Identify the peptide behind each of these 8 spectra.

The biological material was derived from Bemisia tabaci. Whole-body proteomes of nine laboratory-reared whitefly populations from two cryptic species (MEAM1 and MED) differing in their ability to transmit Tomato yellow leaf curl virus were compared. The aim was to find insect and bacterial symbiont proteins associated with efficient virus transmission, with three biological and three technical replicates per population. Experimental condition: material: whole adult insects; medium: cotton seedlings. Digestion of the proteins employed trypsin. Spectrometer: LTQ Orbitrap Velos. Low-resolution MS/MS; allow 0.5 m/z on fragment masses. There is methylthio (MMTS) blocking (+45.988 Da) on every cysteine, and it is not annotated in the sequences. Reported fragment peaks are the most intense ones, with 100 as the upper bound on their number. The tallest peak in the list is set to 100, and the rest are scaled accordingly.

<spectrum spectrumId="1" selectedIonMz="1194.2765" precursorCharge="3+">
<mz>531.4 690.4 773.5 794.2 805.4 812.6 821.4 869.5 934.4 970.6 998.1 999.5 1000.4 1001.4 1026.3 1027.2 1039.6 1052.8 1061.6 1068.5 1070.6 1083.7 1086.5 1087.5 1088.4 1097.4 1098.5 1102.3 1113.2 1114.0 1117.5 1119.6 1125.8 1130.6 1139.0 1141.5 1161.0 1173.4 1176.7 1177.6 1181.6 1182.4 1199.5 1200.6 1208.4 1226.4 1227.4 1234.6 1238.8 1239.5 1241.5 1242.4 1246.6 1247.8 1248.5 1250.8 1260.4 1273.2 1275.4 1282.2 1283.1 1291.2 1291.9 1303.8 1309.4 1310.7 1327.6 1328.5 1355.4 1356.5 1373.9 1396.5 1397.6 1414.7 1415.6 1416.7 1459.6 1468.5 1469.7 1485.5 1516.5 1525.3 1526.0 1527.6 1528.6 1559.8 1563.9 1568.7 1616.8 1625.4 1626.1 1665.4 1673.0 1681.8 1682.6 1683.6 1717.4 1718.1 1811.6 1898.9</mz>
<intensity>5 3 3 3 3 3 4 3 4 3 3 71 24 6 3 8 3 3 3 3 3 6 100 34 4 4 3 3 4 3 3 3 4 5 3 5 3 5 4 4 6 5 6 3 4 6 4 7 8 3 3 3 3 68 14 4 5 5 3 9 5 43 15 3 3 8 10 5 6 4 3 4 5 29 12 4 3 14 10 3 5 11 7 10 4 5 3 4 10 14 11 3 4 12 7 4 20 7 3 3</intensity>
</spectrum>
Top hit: LYGKDLDEYEELDVEQLLSQLSPEEISILAK selected as M+1 [0.99]
Share of listed intensity explained: 67%; Order taken from the database: L1-D7, L12-E15, Q16-L17, P23-I26
Interpreted peaks: {"b_7+": 805.4, "b_8+": 934.4, "y_9+": 999.5, "y_9+ isotope": 1000.4, "b_17++": 1027.2, "y_10-H2O+": 1068.5, "y_10+": 1086.5, "y_10+ isotope": 1087.5, "b_9+": 1097.4, "b_9+ isotope": 1098.5, "y_21++": 1177.6, "y_11-H2O+": 1181.6, "y_11-H2O+ isotope": 1182.4, "y_11+": 1199.5, "y_11+ isotope": 1200.6, "b_10-H2O+": 1208.4, "b_10+": 1226.4, "b_10+ isotope": 1227.4, "b_21-H2O++ or b_21-NH3++": 1238.8, "b_21++": 1247.8, "b_22-H2O++": 1282.2, "b_22++": 1291.2, "y_12+": 1327.6, "y_12+ isotope": 1328.5, "b_11+": 1355.4, "b_11+ isotope": 1356.5, "y_13-NH3+": 1397.6, "y_13+": 1414.7, "y_13+ isotope": 1415.6, "b_12+ or b_25++": 1468.5, "b_26++": 1525.3, "y_14+": 1527.6, "y_14+ isotope": 1528.6, "b_27++": 1568.7, "b_28++": 1625.4, "b_29++": 1681.8, "b_30++": 1717.4, "b_15+": 1811.6}

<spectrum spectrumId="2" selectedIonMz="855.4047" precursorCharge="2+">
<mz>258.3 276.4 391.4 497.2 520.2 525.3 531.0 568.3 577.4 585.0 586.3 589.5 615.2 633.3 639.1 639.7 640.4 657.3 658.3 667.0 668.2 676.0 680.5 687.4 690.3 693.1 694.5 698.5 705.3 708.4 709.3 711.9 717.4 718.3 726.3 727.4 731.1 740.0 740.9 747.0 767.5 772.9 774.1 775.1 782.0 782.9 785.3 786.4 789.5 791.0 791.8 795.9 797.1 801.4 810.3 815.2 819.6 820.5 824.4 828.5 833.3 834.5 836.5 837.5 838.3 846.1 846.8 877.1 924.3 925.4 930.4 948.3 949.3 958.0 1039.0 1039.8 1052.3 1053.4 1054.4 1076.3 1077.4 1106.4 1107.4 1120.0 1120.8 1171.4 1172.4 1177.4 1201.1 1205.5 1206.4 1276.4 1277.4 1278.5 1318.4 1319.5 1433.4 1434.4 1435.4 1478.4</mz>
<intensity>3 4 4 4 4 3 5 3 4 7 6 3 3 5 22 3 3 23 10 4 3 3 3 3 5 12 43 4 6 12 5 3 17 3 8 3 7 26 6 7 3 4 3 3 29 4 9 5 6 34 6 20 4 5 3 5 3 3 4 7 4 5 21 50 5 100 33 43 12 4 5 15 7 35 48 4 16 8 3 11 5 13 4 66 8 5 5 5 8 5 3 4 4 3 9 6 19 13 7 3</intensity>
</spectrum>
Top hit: MVSDAEKYKHEDEK selected as M+1 [0.99]
Share of listed intensity explained: 40%; Order taken from the database: M1-V2, S3-D4
Interpreted peaks: {"y_4+": 520.2, "b_6-H2O+": 615.2, "b_6+": 633.3, "y_5-H2O+ or y_10++": 639.1, "y_5+": 657.3, "y_5+ isotope": 658.3, "b_12++": 717.4, "y_12++": 740.0, "b_13++": 782.0, "y_6+": 785.3, "y_6+ isotope": 786.4, "precursor-H2O++": 846.1, "precursor-NH3++": 846.8, "b_8+": 924.3, "b_8+ isotope": 925.4, "y_7+": 948.3, "y_7+ isotope": 949.3, "b_9+": 1052.3, "b_9+ isotope": 1053.4, "y_8+": 1076.3, "y_8+ isotope": 1077.4, "b_10-H2O+": 1171.4, "b_10-NH3+": 1172.4, "y_9+": 1205.5, "y_9+ isotope": 1206.4, "y_10+": 1276.4, "b_11+": 1318.4, "b_11+ isotope": 1319.5, "b_12+": 1433.4, "b_12+ isotope": 1434.4, "y_12+": 1478.4}

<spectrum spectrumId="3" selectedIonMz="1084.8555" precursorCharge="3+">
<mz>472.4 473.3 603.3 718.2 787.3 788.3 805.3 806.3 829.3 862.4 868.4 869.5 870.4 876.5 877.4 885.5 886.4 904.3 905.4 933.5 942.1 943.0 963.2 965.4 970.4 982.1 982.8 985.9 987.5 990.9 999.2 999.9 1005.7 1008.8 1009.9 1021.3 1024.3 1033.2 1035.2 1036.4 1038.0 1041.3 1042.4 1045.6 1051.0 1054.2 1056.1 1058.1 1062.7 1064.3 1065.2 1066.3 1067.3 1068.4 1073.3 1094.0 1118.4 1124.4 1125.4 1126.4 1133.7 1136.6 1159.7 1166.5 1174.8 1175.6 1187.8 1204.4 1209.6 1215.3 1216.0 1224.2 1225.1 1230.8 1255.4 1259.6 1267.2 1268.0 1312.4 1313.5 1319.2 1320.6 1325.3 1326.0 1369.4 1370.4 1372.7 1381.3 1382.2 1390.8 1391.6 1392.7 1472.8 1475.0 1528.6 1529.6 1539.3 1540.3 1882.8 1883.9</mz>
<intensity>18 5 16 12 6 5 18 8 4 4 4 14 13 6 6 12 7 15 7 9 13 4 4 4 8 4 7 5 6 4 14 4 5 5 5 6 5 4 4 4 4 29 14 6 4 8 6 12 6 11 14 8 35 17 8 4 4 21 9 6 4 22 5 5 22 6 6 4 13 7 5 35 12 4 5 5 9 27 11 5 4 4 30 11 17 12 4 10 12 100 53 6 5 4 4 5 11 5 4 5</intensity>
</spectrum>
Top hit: LAASEAATYNAHQSIQILGGMGYVSDMPAER selected as M+1 [0.99]
Share of listed intensity explained: 51%; Order taken from the database: L1-I15, Q16-I17, M27-E30
Interpreted peaks: {"y_4+ or b_5+": 472.4, "y_5+": 603.3, "y_6+": 718.2, "y_7-H2O+": 787.3, "y_7+": 805.3, "y_7+ isotope": 806.3, "y_16++": 862.4, "b_17++": 885.5, "y_8+": 904.3, "y_8+ isotope": 905.4, "b_18++": 942.1, "b_20++": 999.2, "b_21++": 1064.3, "y_9+": 1067.3, "y_9+ isotope": 1068.4, "y_10+": 1124.4, "y_10+ isotope": 1125.4, "b_23++": 1174.8, "b_24++": 1224.2, "y_11+": 1255.4, "b_25++": 1268.0, "y_12+": 1312.4, "y_12+ isotope": 1313.5, "b_26++": 1325.3, "y_13+": 1369.4, "y_13+ isotope": 1370.4, "y_26++ or b_27++": 1390.8, "b_15+": 1528.6, "b_15+ isotope": 1529.6, "b_30++": 1539.3, "b_18+": 1882.8, "b_18+ isotope": 1883.9}

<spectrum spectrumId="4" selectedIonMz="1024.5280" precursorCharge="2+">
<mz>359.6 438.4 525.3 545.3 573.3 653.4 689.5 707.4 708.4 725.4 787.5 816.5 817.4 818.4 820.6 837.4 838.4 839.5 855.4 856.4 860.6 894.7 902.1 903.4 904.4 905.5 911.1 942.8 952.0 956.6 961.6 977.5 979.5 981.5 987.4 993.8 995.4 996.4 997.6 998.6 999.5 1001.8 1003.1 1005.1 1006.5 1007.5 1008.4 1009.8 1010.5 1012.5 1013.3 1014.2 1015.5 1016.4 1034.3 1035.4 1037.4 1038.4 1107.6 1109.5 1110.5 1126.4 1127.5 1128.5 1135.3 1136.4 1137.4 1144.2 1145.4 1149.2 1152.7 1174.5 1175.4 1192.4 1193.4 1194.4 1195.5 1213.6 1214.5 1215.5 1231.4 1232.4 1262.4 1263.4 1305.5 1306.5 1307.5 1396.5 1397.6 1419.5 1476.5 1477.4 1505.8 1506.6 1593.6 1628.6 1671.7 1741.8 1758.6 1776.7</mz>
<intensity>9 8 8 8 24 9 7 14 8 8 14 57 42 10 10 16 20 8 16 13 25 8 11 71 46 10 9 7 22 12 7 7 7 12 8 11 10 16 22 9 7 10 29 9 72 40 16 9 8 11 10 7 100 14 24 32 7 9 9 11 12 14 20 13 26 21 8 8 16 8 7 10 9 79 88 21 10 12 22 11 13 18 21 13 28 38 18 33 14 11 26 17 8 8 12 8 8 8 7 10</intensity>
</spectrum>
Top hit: QVGGLSSLLGTMSPSSSVSPR selected as M+1 [0.85]; else Q(+0.98)VGGLSSLLGTMSPSSSVSPR [0.05]
A deamidated peptide is hard to tell from a heavier isotope of the unmodified one.
Share of listed intensity explained: 31%; Order taken from the database: Q1-S6, S7-L8, P14-S16, S17-R21
Interpreted peaks for the first candidate: {"y_5+": 545.3, "y_13++": 653.4, "y_8+": 816.5, "b_9-H2O+": 837.4, "b_9+": 855.4, "y_9+": 903.4, "y_9+ isotope": 904.4, "b_11-H2O+": 995.4, "b_11-NH3+": 996.4, "y_10+": 1034.3, "b_12-H2O+": 1126.4, "b_12-NH3+": 1127.5, "b_12-NH3+ isotope": 1128.5, "y_11+": 1135.3, "y_11+ isotope": 1136.4, "y_12+": 1192.4, "b_13-H2O+": 1213.6, "b_13-NH3+": 1214.5, "b_13-NH3+ isotope": 1215.5, "b_13+": 1231.4, "y_13+": 1305.5, "y_15+": 1505.8, "y_15+ isotope": 1506.6, "b_18-NH3+": 1671.7, "b_19-NH3+": 1758.6}

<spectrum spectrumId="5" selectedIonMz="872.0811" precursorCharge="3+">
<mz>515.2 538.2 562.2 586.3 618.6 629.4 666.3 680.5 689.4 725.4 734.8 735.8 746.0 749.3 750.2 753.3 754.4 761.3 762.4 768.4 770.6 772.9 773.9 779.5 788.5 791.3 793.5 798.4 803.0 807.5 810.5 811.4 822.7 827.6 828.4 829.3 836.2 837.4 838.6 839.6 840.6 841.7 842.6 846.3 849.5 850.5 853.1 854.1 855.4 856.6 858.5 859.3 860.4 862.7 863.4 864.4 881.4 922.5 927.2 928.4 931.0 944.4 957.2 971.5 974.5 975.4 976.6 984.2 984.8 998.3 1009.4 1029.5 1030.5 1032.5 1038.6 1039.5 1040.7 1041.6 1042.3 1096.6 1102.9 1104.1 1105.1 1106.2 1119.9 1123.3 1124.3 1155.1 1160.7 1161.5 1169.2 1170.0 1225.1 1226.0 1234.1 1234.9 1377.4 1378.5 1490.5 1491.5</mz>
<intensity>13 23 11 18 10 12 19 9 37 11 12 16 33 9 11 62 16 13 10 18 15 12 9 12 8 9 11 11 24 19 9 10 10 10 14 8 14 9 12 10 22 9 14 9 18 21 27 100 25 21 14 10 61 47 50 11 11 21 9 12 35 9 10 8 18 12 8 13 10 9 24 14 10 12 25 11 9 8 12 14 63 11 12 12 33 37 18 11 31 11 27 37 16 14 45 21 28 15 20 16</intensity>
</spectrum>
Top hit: LYQQLDDKDEEINQQSQYVEK selected as M+1 [0.99]
Share of listed intensity explained: 34%; Order taken from the database: L1-Y2, Q4-D6, D7-E11
Interpreted peaks: {"y_4+": 538.2, "y_5+": 666.3, "b_11++": 689.4, "b_12++": 746.0, "y_6+": 753.3, "y_6+ isotope": 754.4, "b_6+": 761.3, "b_13++": 803.0, "y_7+": 881.4, "y_15++": 927.2, "b_15++": 931.0, "b_16++": 974.5, "y_8+": 1009.4, "b_17++": 1038.6, "y_18++": 1105.1, "b_18++": 1119.9, "y_9+": 1123.3, "y_9+ isotope": 1124.3, "y_19++": 1169.2, "b_19++": 1170.0, "b_20++": 1234.1, "b_11+": 1377.4, "b_11+ isotope": 1378.5, "b_12+": 1490.5, "b_12+ isotope": 1491.5}

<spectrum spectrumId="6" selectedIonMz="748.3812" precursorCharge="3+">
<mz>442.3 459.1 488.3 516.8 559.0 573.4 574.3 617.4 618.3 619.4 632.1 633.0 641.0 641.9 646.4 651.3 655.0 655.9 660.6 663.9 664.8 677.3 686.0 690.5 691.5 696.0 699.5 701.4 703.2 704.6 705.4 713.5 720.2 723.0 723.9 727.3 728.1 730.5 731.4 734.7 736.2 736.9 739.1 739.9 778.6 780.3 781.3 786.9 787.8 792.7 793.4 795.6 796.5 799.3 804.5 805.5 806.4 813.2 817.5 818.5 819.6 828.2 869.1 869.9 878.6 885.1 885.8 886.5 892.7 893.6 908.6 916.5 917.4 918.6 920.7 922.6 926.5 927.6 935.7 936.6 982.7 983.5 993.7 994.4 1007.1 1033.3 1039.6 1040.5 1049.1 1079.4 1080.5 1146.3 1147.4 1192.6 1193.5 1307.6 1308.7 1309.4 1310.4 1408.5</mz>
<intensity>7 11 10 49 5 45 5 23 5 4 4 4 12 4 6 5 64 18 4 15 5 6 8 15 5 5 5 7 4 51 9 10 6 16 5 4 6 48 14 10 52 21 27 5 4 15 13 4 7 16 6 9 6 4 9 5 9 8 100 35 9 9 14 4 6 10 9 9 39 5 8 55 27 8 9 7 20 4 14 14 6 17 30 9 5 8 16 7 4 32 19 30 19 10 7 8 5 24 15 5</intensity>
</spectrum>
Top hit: QQDSPIEHDLYVSLEDILK selected as M+1 [0.99]
Share of listed intensity explained: 42%; Order taken from the database: D3-S4, P5-E7, H8-D9, L10-Y11, D16-K19
Interpreted peaks: {"b_4+": 459.1, "y_4+": 488.3, "b_9-H2O++": 516.8, "b_10-H2O++": 573.4, "y_5+": 617.4, "y_5+ isotope": 618.3, "b_6-H2O+": 651.3, "b_11++": 663.9, "b_12++": 713.5, "y_12++": 723.0, "y_6+": 730.5, "y_6+ isotope": 731.4, "b_7-H2O+": 780.3, "b_14-H2O++": 804.5, "y_7+": 817.5, "y_7+ isotope": 818.5, "b_15-H2O++": 869.1, "y_15++": 892.7, "y_8+": 916.5, "b_16-H2O++": 926.5, "b_16++ or y_16++": 935.7, "y_17++": 993.7, "b_18-H2O++": 1039.6, "y_10+": 1192.6, "y_10+ isotope": 1193.5}

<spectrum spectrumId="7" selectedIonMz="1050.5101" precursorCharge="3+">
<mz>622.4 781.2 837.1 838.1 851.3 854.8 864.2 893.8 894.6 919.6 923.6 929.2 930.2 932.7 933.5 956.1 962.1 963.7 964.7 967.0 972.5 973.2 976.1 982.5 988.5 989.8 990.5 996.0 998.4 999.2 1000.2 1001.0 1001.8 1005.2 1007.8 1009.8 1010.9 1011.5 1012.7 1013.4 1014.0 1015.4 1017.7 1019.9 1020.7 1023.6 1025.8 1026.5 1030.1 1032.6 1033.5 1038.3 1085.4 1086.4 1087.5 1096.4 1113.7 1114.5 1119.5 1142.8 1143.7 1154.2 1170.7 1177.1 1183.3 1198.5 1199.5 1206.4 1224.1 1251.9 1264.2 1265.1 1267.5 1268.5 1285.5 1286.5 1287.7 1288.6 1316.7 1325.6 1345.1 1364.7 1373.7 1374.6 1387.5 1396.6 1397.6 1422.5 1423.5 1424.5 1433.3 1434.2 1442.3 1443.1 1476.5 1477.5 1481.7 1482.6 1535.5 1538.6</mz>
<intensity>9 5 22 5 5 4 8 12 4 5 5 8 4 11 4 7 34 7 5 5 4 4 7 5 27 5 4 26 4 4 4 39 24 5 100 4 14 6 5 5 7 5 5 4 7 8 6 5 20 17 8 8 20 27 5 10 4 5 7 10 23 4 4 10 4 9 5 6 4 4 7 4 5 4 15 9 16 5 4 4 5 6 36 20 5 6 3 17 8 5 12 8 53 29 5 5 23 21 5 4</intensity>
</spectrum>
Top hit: KHHGDAYLYLYDHLHSISFNDVFSGGR selected as M+1 [0.99]
Share of listed intensity explained: 38%; Order taken from the database: A6-D12, S16-S18, N20-D21, V22-R27
Interpreted peaks: {"y_6+": 622.4, "y_8+": 851.3, "b_14++": 864.2, "b_15++": 932.7, "y_25+++": 962.1, "y_9+": 998.4, "y_26+++": 1007.8, "b_17-H2O++ or y_18-H2O++": 1023.6, "y_18++ or b_17++": 1032.6, "y_10+ or b_9+": 1085.4, "y_11+ or b_10+": 1198.5, "y_12-H2O+": 1267.5, "y_12+": 1285.5, "y_12+ isotope": 1286.5, "y_22++": 1287.7, "y_23++": 1345.1, "y_24++": 1373.7, "y_13+": 1422.5, "y_13+ isotope": 1423.5, "y_25++": 1442.3, "b_12+": 1476.5, "b_12+ isotope": 1477.5, "y_14+": 1535.5}

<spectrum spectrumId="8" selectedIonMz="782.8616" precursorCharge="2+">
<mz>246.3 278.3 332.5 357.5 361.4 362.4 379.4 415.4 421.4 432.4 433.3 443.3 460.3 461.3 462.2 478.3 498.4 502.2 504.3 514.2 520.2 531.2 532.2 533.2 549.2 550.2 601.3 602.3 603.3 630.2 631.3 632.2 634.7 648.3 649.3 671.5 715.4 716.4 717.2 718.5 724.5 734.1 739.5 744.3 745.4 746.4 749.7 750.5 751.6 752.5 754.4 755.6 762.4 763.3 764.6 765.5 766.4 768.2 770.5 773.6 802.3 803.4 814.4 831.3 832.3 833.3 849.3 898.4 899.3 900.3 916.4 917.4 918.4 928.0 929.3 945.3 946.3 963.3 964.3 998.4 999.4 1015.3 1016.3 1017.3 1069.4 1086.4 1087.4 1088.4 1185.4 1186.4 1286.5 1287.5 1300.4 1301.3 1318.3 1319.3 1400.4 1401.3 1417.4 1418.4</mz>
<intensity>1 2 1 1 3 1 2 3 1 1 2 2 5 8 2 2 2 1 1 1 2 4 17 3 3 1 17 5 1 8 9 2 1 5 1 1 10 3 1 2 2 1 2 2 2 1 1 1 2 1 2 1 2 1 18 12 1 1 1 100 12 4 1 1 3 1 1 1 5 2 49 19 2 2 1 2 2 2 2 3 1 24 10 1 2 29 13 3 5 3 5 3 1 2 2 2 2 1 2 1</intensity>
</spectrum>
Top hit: QCTVAVNSNPEEVK selected as M+1 [0.99]
Share of listed intensity explained: 79%; Order taken from the database: Q1-C2, P10-E12, V13-K14
Interpreted peaks: {"b_4-H2O+": 460.3, "b_4-NH3+": 461.3, "b_4-NH3+ isotope": 462.2, "b_5-H2O+": 531.2, "b_5-NH3+": 532.2, "b_5-NH3+ isotope": 533.2, "b_5+": 549.2, "b_5+ isotope": 550.2, "y_5+": 601.3, "y_5+ isotope": 602.3, "b_6-H2O+": 630.2, "b_6-NH3+": 631.3, "b_6-NH3+ isotope": 632.2, "b_6+": 648.3, "b_6+ isotope": 649.3, "y_6+": 715.4, "y_6+ isotope": 716.4, "b_7+": 762.4, "b_7+ isotope": 763.3, "precursor-H2O++": 773.6, "y_7+": 802.3, "y_7+ isotope": 803.4, "b_8-NH3+": 832.3, "b_8-NH3+ isotope": 833.3, "y_8-NH3+": 899.3, "y_8-NH3+ isotope": 900.3, "y_8+": 916.4, "y_8+ isotope": 917.4, "b_9-H2O+": 945.3, "b_9-NH3+": 946.3, "b_9+": 963.3, "b_9+ isotope": 964.3, "y_9-NH3+": 998.4, "y_9-NH3+ isotope": 999.4, "y_9+": 1015.3, "y_9+ isotope": 1016.3, "y_10-NH3+": 1069.4, "y_10+": 1086.4, "y_10+ isotope": 1087.4, "y_11+": 1185.4, "y_11+ isotope": 1186.4, "y_12+": 1286.5, "y_12+ isotope": 1287.5, "b_12+": 1318.3, "b_12+ isotope": 1319.3}